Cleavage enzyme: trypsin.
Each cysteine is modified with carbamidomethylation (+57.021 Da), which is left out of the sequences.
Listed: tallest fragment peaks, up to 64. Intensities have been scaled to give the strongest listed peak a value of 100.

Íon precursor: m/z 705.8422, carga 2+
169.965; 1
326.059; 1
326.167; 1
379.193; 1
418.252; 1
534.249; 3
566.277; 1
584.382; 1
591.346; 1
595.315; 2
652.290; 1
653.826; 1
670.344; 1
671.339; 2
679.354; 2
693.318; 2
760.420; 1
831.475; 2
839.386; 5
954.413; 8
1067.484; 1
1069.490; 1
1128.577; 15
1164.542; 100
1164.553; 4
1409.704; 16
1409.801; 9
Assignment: FVPIDEDEYKR
How sure: fairly confident, 90%
Matched intensity: 14%
Cleavages seen: 5 of 10
Precursor neutral mass: 1409.670 Da
Stretches of unproven order: F1-V2, E6-D7, E8-R11
Peak assignments:
ion	m/z
y8++	534.249
y4	595.315
y5-NH3	693.318
y6	839.386
y7	954.413
y8	1067.484
y9	1164.553